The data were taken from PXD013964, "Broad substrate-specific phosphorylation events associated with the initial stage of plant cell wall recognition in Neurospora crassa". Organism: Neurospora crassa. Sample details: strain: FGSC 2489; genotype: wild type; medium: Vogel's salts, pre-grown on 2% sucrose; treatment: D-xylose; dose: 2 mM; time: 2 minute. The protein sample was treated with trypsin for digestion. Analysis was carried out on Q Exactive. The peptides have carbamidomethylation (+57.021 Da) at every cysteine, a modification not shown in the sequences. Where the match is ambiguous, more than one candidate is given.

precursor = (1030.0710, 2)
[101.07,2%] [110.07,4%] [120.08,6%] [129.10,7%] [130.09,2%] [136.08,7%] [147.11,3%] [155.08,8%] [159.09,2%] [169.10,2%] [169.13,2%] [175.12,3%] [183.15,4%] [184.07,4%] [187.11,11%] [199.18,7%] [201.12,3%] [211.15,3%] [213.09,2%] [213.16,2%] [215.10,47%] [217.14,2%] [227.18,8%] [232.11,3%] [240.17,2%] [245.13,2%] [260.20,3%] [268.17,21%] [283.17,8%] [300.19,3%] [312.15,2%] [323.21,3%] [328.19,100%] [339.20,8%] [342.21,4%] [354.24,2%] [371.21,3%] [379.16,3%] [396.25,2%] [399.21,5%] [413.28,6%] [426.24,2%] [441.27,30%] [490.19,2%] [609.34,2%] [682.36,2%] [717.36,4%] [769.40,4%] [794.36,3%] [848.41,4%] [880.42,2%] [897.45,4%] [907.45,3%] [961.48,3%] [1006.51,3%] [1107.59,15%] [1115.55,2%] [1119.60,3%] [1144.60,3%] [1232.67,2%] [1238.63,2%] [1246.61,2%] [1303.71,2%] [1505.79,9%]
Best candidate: DVIIIPGLMPIQSYQMIK, probability 99%
Mods: none; Elemental formula: C95H159N21O25S2; Calculated mass: 2058.1257 Da; Share of listed intensity explained: 79%; Bonds covered: 11 of 17; From protein: Methylenetetrahydrofolate reductase 2 (NCU09545, Q7S2B6); Protein's organism: Neurospora crassa; Neutral mass: 2058.127 Da
Fragment matches:
[101.07,2%][immonium Q] [110.07,4%][?] [120.08,6%][?] [129.10,7%][y1-H2O] [130.09,2%][y1-NH3] [136.08,7%][immonium Y] [147.11,3%][y1] [155.08,8%][PG internal] [159.09,2%][?] [169.10,2%][?] [169.13,2%][?] [175.12,3%][?] [183.15,4%][IP-CO internal] [184.07,4%][?] [187.11,11%][a2] [199.18,7%][II-CO internal] [201.12,3%][?] [211.15,3%][IP internal] [213.09,2%][?] [213.16,2%][VI internal] [215.10,47%][b2] [217.14,2%][LM-CO internal] [227.18,8%][II internal] [232.11,3%][?] [240.17,2%][?] [245.13,2%][LM internal] [260.20,3%][y2] [268.17,21%][IPG internal] [283.17,8%][?] [300.19,3%][a3] [312.15,2%][?] [323.21,3%][?] [328.19,100%][b3] [339.20,8%][PIQ internal] [342.21,4%][?] [354.24,2%][?] [371.21,3%][?] [379.16,3%][QSY internal] [396.25,2%][?] [399.21,5%][PGLM internal] [413.28,6%][a4] [426.24,2%][?] [441.27,30%][b4] [490.19,2%][?] [609.34,2%][PGLMPI internal] [682.36,2%][y5] [717.36,4%][PIQSYQ internal] [769.40,4%][y6] [794.36,3%][?] [848.41,4%][?] [880.42,2%][y7-NH3] [897.45,4%][y7] [907.45,3%][?] [961.48,3%][?] [1006.51,3%][?] [1107.59,15%][y9] [1115.55,2%][?] [1119.60,3%][?] [1144.60,3%][?] [1232.67,2%][?] [1238.63,2%][y10] [1246.61,2%][?] [1303.71,2%][?] [1505.79,9%][y13]